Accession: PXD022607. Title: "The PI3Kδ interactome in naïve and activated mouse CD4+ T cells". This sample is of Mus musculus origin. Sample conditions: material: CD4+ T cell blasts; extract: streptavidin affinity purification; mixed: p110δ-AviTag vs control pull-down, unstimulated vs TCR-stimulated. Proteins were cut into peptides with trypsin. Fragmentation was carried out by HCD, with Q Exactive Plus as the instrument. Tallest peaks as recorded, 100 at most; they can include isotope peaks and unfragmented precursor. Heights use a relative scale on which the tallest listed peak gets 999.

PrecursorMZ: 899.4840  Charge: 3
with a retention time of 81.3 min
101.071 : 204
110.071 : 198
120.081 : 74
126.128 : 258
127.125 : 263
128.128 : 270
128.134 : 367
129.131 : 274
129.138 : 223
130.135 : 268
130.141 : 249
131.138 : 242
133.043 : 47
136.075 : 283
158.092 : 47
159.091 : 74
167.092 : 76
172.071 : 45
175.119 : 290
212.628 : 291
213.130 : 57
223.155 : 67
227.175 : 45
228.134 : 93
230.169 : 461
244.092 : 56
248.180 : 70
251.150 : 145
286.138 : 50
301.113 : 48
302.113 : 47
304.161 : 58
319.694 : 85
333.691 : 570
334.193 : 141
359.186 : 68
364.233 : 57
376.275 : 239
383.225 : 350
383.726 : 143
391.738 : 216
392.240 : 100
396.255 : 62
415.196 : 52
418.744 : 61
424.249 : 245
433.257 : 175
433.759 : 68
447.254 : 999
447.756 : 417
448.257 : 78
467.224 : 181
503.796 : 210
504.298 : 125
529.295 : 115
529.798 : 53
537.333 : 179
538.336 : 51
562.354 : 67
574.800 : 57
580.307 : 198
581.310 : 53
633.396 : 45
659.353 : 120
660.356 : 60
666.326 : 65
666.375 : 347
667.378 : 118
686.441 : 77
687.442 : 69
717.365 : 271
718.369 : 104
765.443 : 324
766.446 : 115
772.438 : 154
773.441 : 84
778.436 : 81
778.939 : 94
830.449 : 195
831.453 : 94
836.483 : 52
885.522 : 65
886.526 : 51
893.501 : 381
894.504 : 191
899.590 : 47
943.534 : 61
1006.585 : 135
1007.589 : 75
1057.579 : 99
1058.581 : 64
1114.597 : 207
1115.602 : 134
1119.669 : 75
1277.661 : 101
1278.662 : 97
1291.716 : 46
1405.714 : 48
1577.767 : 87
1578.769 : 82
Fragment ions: 101.071 is imm Q | 110.071 is imm H | 126.128 is reporter | 127.125 is reporter | 128.128 is reporter | 128.134 is reporter | 129.131 is reporter | 129.138 is reporter | 130.135 is reporter | 130.141 is reporter | 131.138 is reporter | 136.075 is imm Y | 158.092 is y1-NH3 | 172.071 is internal GN | 175.119 is y1 | 212.628 is b1^2 | 213.130 is b1^2 13C | 223.155 is internal LH-CO | 227.175 is internal IL | 228.134 is internal VQ | 230.169 is tag ion | 244.092 is internal DQ | 251.150 is internal LH | 286.138 is internal LGD | 301.113 is internal GDQ | 304.161 is y2 | 333.691 is b3^2 | 334.193 is b3^2 13C | 359.186 is y5^2 | 364.233 is internal ILH | 383.225 is b4^2 | 383.726 is b4^2 13C | 396.255 is a1 | 424.249 is b1 | 447.254 is b5^2 | 447.756 is b5^2 13C | 448.257 is b5^2 13C2 | 467.224 is y3 | 503.796 is b6^2 | 504.298 is b6^2 13C | 529.295 is y8^2 | 529.798 is y8^2 13C | 537.333 is b2 | 538.336 is b2 13C | 580.307 is y4 | 581.310 is y4 13C | 666.375 is b3 | 667.378 is b3 13C | 717.365 is y5 | 718.369 is y5 13C | 765.443 is b4 | 766.446 is b4 13C | 830.449 is y6 | 831.453 is y6 13C | 893.501 is b5 | 894.504 is b5 13C | 943.534 is y7 | 1006.585 is b6 | 1007.589 is b6 13C | 1057.579 is y8 | 1058.581 is y8 13C | 1114.597 is y9 | 1115.602 is y9 13C | 1119.669 is b7 | 1277.661 is y10 | 1278.662 is y10 13C | 1291.716 is b9 | 1405.714 is y11 | 1577.767 is y13 | 1578.769 is y13 13C
Call: [TMT6plex]-H[Carbamidomethyl]IEVQILGDQYGNILHLYER [0.90]
Intensity explained: 83%
Bonds covered: 18 of 19
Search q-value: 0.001
Observed mass: 2695.430 Da